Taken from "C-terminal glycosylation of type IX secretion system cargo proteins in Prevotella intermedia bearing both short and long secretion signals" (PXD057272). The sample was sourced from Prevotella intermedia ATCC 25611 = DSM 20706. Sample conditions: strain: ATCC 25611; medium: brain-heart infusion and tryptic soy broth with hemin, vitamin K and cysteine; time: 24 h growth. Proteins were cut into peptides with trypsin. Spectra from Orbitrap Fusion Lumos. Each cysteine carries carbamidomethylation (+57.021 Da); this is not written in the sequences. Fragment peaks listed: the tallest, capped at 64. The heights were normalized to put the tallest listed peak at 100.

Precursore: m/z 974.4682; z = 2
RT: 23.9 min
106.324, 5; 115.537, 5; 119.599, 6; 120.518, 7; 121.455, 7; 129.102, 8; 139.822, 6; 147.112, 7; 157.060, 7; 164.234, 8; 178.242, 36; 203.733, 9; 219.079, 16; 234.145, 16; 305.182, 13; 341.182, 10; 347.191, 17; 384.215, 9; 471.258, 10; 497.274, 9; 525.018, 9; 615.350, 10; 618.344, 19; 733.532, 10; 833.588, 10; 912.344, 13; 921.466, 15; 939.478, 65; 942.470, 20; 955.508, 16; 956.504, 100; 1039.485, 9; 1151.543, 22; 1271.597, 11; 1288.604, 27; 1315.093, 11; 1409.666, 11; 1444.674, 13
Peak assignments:
mz,ion
147.11,y1
234.15,y2
305.18,y3
1151.54,y12
1288.60,y13
1444.67,y15
219.08,b2
1039.49,b11
1409.67,b15
129.10,y1-H2O
1271.60,y13-NH3
341.18,b4-CH4SO
497.27,b6-CH4SO
942.47,p-CH4SO^2
Sequences that fit:
1. M[Oxidation]ASVVGVHGNAGQANYAASK: 90%
Chemical formula: C81H130N26O28S
Precursor error: -2.6 ppm
Explained intensity: 32%
From protein: 3-oxoacyl-[acyl-carrier-protein] reductase (fabG, A0A2M8M3H7)
Position in protein: 141-160
Species: Prevotella intermedia
Precursor neutral mass: 1946.922 Da
Termini: one end was not made by the enzyme